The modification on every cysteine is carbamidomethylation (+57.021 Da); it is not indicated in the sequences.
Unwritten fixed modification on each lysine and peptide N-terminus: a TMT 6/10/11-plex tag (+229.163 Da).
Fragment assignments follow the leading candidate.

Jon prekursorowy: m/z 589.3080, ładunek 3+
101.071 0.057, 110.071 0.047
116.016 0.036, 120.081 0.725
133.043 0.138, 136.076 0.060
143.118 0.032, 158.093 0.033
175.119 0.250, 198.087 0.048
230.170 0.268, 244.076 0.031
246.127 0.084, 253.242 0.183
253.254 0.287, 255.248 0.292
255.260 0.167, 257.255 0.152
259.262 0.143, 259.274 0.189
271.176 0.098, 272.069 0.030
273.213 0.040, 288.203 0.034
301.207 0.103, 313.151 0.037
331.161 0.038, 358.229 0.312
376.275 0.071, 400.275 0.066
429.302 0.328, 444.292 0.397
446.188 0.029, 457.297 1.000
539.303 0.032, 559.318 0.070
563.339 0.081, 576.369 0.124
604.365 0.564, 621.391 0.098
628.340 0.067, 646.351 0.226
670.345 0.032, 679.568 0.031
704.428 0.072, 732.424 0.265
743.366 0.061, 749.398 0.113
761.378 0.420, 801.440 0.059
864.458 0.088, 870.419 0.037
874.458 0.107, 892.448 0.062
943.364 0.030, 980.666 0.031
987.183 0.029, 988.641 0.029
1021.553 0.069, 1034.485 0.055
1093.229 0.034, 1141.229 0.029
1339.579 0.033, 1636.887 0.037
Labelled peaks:
- y1 +R, 175.119
- y2 +I, 288.203
- y4 +GV, 444.292
- y5 +N(+0.98), 559.318
- y6 +S, 646.351
- y7 +D, 761.378
- y8 +I, 874.458
- y9 +C, 1034.485
- b1 +A, 301.207
- b2 +G, 358.229
- b3 +V, 457.297
- b4 +F, 604.365
- b5 +Q, 732.424
- b6 +C, 892.448
- y1-NH3, 158.093
- y2-NH3, 271.176
- y6-H2O, 628.340
- y7-H2O, 743.366
- a1, 273.213
- a3, 429.302
- a4, 576.369
- a5, 704.428
- a6, 864.458
- immonium Q, 101.071
- immonium F, 120.081
- immonium C(cam), 133.043
- whole tag, 230.170
Assignment: AGVFQCIDSN(+0.98)GVIR
Confidence: firm, 99%
Mods: deamidation on N10
Formula: C73[13C]4H125N20[15N]O24S
Bonds covered: 12 of 13
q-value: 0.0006
From protein: Mitochondrial cytochrome c oxidase subunit VIc/VIIs domain-containing protein (MGAL_10B042912, A0A8B6G918)
Position in protein: 67-80
Taxon: Mytilus galloprovincialis
Precursor neutral mass: 1764.902 Da

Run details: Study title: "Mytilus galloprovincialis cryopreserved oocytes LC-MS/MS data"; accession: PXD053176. This one is from Mytilus galloprovincialis. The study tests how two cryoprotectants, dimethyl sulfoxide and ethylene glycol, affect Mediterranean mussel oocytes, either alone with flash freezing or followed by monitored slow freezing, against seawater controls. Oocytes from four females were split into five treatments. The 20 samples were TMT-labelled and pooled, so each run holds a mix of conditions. Conditions of this sample: material: oocytes; multiplexed conditions: seawater control, DMSO 1.5 M, ethylene glycol 1.5 M, each cryoprotectant with flash freezing or monitored slow freezing; fraction: 5. Peptides were produced with trypsin as the protease. Instrument = LTQ Orbitrap Elite.